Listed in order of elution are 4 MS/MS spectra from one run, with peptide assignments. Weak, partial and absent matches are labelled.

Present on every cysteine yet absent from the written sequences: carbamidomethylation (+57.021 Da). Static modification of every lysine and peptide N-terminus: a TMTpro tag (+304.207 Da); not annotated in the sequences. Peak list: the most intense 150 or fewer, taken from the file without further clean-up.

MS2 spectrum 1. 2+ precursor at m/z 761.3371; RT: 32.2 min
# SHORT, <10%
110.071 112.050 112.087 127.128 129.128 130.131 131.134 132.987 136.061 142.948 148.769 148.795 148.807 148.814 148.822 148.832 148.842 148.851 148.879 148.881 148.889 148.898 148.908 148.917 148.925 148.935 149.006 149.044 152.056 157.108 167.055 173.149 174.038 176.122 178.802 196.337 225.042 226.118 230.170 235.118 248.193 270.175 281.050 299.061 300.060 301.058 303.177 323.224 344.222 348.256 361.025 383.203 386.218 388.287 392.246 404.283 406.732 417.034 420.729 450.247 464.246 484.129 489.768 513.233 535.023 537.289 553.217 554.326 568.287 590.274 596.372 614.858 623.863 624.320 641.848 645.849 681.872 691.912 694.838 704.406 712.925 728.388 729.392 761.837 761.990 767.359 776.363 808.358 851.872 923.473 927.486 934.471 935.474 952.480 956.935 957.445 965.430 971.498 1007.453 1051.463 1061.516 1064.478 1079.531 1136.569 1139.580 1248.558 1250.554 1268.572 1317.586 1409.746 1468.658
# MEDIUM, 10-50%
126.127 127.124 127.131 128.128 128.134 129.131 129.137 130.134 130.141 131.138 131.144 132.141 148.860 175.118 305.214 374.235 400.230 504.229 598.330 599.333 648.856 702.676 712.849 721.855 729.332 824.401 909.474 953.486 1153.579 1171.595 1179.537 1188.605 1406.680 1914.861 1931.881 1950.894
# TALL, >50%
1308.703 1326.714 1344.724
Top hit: S(+79.97)PTSS(+79.97)PTPQR
Certainty: 55%
Alternatives: S(+79.97)PTS(+79.97)SPTPQR [15%]; S(+79.97)PT(+79.97)SSPTPQR [10%]
Localization is not certain.
Identified fragments under the best match:
immonium R-17: 112.087
reporter ion: 126.127
reporter ion: 127.124
reporter ion: 127.128
reporter ion: 127.131
reporter ion: 128.128
reporter ion: 128.134
reporter ion: 129.128
reporter ion: 129.131
reporter ion: 129.137
reporter ion: 130.131
reporter ion: 130.134
reporter ion: 130.141
reporter ion: 131.134
reporter ion: 131.138
reporter ion: 131.144
reporter ion: 132.141
y1-18: 157.108
y1: 175.118
y1 iso1: 176.122
y2: 303.177
whole tag: 305.214
y3-17: 383.203
y3: 400.230
y5: 598.330
y9-98: 952.480

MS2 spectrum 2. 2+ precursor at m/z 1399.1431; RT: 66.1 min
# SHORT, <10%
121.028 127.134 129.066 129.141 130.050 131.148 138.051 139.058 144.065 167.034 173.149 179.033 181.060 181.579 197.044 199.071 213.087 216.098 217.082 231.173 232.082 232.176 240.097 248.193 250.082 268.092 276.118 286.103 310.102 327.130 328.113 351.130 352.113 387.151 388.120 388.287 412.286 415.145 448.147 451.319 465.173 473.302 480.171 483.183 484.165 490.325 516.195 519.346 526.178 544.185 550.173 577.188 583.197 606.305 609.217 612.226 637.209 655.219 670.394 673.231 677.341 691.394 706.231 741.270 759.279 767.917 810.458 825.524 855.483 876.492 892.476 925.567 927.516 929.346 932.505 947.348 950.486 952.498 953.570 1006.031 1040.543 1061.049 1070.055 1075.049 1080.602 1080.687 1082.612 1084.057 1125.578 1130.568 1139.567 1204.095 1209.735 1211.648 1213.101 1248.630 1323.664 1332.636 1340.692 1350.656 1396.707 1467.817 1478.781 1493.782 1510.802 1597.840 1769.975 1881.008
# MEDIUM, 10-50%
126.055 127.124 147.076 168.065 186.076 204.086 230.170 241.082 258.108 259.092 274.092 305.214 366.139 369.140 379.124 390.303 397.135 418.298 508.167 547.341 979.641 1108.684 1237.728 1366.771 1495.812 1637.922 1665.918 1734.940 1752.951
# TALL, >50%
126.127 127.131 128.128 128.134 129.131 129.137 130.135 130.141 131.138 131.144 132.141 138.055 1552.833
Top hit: LEKEEEEGISQES(+79.97)SEEEQ
Certainty: 65%
Alternatives: LEKEEEEGISQESS(+79.97)EEEQ [35%]
Localization is not certain.
Identified fragments under the best match:
reporter ion: 126.127
reporter ion: 127.124
reporter ion: 127.131
reporter ion: 127.134
reporter ion: 128.128
reporter ion: 128.134
y1-18: 129.066
reporter ion: 129.131
reporter ion: 129.137
reporter ion: 129.141
reporter ion: 130.135
reporter ion: 130.141
reporter ion: 131.138
reporter ion: 131.144
reporter ion: 131.148
reporter ion: 132.141
y1: 147.076
y2-18: 258.108
y2-17: 259.092
y2: 276.118
whole tag: 305.214
y3-18: 387.151
a1: 390.303
b1: 418.298
y4-18: 516.195
a2: 519.346
b2: 547.341
int EKE: 691.394
b3: 979.641
a4: 1080.687
b4: 1108.684
a5: 1209.735
b5: 1237.728
b6: 1366.771
a7: 1467.817
b7-17: 1478.781
b7: 1495.812
b8: 1552.833
a9: 1637.922
b9: 1665.918
b10-18: 1734.940
b10: 1752.951
b11: 1881.008

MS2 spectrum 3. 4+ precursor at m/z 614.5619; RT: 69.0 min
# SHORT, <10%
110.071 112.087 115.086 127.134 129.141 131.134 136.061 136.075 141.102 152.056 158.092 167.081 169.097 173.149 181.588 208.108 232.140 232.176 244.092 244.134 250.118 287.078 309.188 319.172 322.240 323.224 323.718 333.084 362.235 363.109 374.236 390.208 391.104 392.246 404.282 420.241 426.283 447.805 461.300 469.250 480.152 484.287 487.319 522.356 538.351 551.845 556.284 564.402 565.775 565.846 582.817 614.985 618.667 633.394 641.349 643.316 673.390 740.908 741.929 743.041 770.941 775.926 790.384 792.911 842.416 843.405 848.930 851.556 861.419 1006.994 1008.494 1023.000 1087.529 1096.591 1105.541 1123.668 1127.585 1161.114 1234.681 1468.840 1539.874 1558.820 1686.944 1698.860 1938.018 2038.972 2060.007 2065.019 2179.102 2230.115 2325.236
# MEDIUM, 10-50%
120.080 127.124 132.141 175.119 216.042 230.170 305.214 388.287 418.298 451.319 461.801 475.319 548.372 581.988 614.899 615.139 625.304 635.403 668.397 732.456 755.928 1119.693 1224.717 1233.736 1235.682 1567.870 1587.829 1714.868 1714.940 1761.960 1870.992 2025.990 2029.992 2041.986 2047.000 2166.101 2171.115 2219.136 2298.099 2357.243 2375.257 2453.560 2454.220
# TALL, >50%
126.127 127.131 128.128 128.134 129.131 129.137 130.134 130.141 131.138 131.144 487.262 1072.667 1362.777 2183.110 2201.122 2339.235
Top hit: DKDREPFAFSS(+79.97)PASGR
Certainty: 90%
Alternatives: DKDREPFAFS(+79.97)SPASGR [10%]
Localization is not certain.
Identified fragments under the best match:
immonium R-17: 112.087
immonium F: 120.080
reporter ion: 126.127
reporter ion: 127.124
reporter ion: 127.131
reporter ion: 127.134
reporter ion: 128.128
reporter ion: 128.134
reporter ion: 129.131
reporter ion: 129.137
reporter ion: 129.141
reporter ion: 130.134
reporter ion: 130.141
reporter ion: 131.134
reporter ion: 131.138
reporter ion: 131.144
reporter ion: 132.141
y1-17: 158.092
y1: 175.119
y2: 232.140
y5^2: 244.134
whole tag: 305.214
y3: 319.172
y4: 390.208
a1: 392.246
b1: 420.241
y5-18: 469.250
b3^2: 484.287
y5: 487.262
y6-98: 556.284
y7-98: 643.316
b8-17^2: 775.926
y8-98: 790.384
y9-98: 861.419
y10-98: 1008.494
y11-98: 1105.541
b4: 1123.668
b5-17: 1235.682
a8: 1539.874
b8: 1567.870
a9: 1686.944
b9: 1714.940
b11-98: 1870.992
y15-98: 1938.018

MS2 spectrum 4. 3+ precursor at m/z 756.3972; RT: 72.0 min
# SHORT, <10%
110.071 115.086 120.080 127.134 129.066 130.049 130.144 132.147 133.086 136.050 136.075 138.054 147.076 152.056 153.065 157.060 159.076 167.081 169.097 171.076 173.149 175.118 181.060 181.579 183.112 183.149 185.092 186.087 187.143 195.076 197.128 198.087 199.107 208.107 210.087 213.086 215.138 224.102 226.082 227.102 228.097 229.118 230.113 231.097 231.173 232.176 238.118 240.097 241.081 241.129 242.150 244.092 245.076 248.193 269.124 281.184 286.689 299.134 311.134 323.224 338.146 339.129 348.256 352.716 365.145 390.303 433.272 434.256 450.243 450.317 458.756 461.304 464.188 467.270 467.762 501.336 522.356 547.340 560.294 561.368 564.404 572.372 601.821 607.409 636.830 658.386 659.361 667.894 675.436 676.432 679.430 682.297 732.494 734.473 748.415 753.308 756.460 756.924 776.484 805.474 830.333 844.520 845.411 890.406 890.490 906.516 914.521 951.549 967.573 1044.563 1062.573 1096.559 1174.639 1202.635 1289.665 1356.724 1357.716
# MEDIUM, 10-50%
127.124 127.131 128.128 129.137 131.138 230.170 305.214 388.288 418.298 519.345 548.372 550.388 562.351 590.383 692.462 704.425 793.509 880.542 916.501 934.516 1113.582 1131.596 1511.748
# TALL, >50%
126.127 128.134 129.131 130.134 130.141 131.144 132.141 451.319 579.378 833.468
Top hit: LTANETQS(+79.97)ASSTLQK
Certainty: 98%
Identified fragments:
reporter ion: 126.127
reporter ion: 127.124
reporter ion: 127.131
reporter ion: 127.134
reporter ion: 128.128
reporter ion: 128.134
reporter ion: 129.131
reporter ion: 129.137
reporter ion: 130.134
reporter ion: 130.141
reporter ion: 130.144
reporter ion: 131.138
reporter ion: 131.144
reporter ion: 132.141
reporter ion: 132.147
int AS: 159.076
int AN: 186.087
int TL-28: 187.143
int TL-18: 197.128
int ET-18: 213.086
int TL: 215.138
int NE-18: 226.082
int TQ: 230.113
int ET: 231.097
int LQ: 242.150
int NE: 244.092
whole tag: 305.214
a1: 390.303
b1: 418.298
y1: 451.319
b2-18: 501.336
b2: 519.345
y2-18: 561.368
y2-17: 562.351
b3-18: 572.372
y2: 579.378
b3: 590.383
y3-17: 675.436
a4: 676.432
y3: 692.462
b4: 704.425
y4-17: 776.484
y4: 793.509
a5: 805.474
b5: 833.468
y5: 880.542
a6: 906.516
b6-18: 916.501
b6: 934.516
y6: 967.573
b7-18: 1044.563
b7: 1062.573
b8-98: 1131.596
b9-98: 1202.635
b10-98: 1289.665

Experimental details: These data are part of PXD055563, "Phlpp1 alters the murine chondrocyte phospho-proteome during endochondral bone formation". Sample source (organism): Mus musculus. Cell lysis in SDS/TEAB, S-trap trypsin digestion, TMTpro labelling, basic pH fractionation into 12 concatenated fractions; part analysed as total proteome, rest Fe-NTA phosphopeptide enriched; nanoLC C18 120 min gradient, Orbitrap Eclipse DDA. Experimental condition: material: chondrocytes; extract: phosphopeptide enriched (Fe-NTA); fraction: 11. Protein cleavage by trypsin.